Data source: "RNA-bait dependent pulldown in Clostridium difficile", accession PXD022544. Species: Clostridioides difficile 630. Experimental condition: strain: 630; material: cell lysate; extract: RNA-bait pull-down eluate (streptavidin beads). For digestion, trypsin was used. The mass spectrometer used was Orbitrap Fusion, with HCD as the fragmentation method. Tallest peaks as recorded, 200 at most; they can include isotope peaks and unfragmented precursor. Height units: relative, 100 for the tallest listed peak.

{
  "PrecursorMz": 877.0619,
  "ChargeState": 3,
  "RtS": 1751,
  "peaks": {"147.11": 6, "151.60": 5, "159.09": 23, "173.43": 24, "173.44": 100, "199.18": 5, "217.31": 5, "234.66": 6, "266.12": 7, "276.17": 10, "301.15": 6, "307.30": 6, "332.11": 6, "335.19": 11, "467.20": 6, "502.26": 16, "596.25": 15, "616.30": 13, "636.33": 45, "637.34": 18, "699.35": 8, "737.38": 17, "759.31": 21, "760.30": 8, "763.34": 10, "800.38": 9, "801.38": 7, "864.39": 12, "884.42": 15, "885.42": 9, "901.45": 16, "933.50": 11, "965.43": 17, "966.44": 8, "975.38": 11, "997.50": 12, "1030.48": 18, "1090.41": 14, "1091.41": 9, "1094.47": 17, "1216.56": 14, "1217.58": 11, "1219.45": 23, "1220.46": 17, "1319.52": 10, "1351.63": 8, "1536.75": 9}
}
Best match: HQSNEYTDDEVNSLIM(ox)TPGFSTK
Confidence in the match: 99%
Competing matches: nothing close
PTMs: oxidation on M16
Theoretical neutral mass: 2628.1650 Da
Share of listed intensity explained: 43%
Cleavages seen: 14 of 22
Residues the ladder does not order: H1-Q2, S3-N4, T7-D8, V11-S13, P18-F20, S21-T22
Assignments:
147.11	y1+
335.19	y3+
636.33	y6+
737.38	y7+
884.42	y8+
997.50	y9+
266.12	b2+
467.20	b4+
596.25	b5+
759.31	b6+
975.38	b8+
1090.41	b9+
1219.45	b10+
760.30	b13++
864.39	b15-H2O++
301.15	VNS internal
332.11	TDD internal
637.34	y6+ isotope
885.42	y8+ isotope
1091.41	b9+ isotope
1220.46	b10+ isotope